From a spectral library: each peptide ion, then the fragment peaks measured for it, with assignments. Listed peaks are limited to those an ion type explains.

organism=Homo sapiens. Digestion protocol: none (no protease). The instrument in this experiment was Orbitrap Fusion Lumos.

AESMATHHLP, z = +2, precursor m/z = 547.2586
1093.513   999 (precursor)
865.365   930 (b8)
893.433   825 (y8)
978.449   697 (b9)
950.455   530 (a9)
116.071   460 (y1)
201.088   437 (b2)
173.093   346 (a2)
288.120   222 (b3)
675.359   217 (y6)
806.401   189 (y7)
837.370   166 (a8)
1022.474   131 (y9)
847.355   128 (b8-H2O)
960.438   123 (b9-H2O)
875.420   122 (y8-H2O)
604.322   111 (y5)
366.215   82 (y3)
229.155   79 (y2)
270.109   74 (b3-H2O)
728.306   69 (b7)
102.055   66 (imm E)
503.275   61 (y4)
710.297   48 (b7-H2O)
191.085   46 (int SM-CO)
251.151   44 (int HL)
110.072   39 (imm H)
376.174   39 (int THH)
401.150   32 (b4-H2O)
388.210   26 (int HHL)
219.081   24 (int SM)
419.161   21 (b4)
275.126   20 (int HH)
391.166   18 (a4)
700.311   17 (a7)
How sure: confident

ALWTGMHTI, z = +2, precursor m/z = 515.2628
845.401   999 (y7)
659.321   657 (y6)
159.092   629 (imm W)
157.134   600 (a2)
558.273   340 (y5)
827.391   256 (y7-H2O)
370.210   238 (y3)
185.129   191 (b2)
641.311   159 (y6-H2O)
427.178   131 (int TGMH)
540.262   91 (y5-H2O)
352.200   86 (y3-H2O)
326.129   66 (int GMH)
288.136   45 (int WT)
110.072   45 (imm H)
233.151   37 (y2)
414.199   37 (y7-H2O(2+))
300.172   37 (int LW)
260.140   36 (int WT-CO)
239.115   35 (int HT)
501.251   33 (y4)
132.102   30 (y1)
958.485   25 (y8)
269.108   24 (int MH)
472.257   22 (b4)
272.177   17 (int LW-CO)
104.053   16 (imm M)
215.140   16 (y2-H2O)
483.240   15 (y4-H2O)
470.741   15 (y8-H2O(2+))
How sure: confident

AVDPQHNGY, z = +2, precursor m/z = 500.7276
715.319   999 (y6)
830.346   729 (y7)
143.118   662 (a2)
171.114   275 (b2)
490.206   255 (y4)
813.321   158 (y7-NH3)
286.141   142 (b3)
698.293   131 (y6-NH3)
478.206   71 (int DPQH)
363.179   56 (int PQH)
812.336   51 (y7-H2O)
110.072   49 (imm H)
601.239   48 (y5-NH3)
618.266   48 (y5)
215.104   46 (int VD)
182.082   43 (y1)
477.222   42 (int PQHN)
534.244   41 (int PQHNG)
473.180   38 (y4-NH3)
136.076   35 (imm Y)
252.110   29 (int HN)
929.413   28 (y8)
239.104   17 (y2)
226.120   16 (int PQ)
819.379   15 (b8)
380.171   14 (int QHN)
406.672   14 (y7-H2O(2+))
187.108   13 (int VD-CO)
353.147   12 (y3)
762.356   11 (b7)
How sure: confident

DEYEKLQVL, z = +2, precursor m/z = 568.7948
906.424   999 (b7)
217.083   646 (a2)
892.518   643 (y7)
245.078   589 (b2)
136.076   366 (imm Y)
729.454   311 (y6)
1005.493   289 (b8)
132.103   272 (y1)
778.365   243 (b6)
231.171   214 (y2)
600.411   184 (y5)
760.355   113 (b6-H2O)
878.432   107 (a7)
537.185   104 (b4)
408.142   104 (b3)
888.413   93 (b7-H2O)
534.295   89 (int YEKL)
293.115   89 (int EY)
469.315   89 (int KLQV)
341.220   77 (y3-H2O)
499.290   70 (int EKLQ)
875.492   66 (y7-NH3)
242.151   65 (int LQ)
665.281   56 (b5)
370.246   54 (int KLQ)
421.210   47 (int YEK)
446.763   36 (y7(2+))
102.055   32 (imm E)
988.468   32 (b8-NH3)
240.135   30 (int EK-H2O)
359.230   30 (y3)
977.498   29 (a8)
987.483   28 (b8-H2O)
265.120   25 (int EY-CO)
712.428   24 (y6-NH3)
258.146   23 (int EK)
711.443   23 (y6-H2O)
342.204   21 (y3-NH3)
How sure: confident

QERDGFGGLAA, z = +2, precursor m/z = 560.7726
847.372   999 (b8)
960.457   673 (b9)
932.462   541 (a9)
830.347   184 (b8-NH3)
161.093   177 (y2)
942.446   137 (b9-H2O)
829.362   110 (b8-H2O)
943.431   104 (b9-NH3)
1013.482   88 (b10-H2O)
790.351   71 (b7)
819.378   67 (a8)
1031.495   56 (b10)
773.325   49 (b7-NH3)
733.330   45 (b6)
120.081   29 (imm F)
1003.503   29 (a10)
863.441   24 (y9)
185.129   16 (int LA)
705.335   13 (a6)
228.135   12 (int GGL)
How sure: confident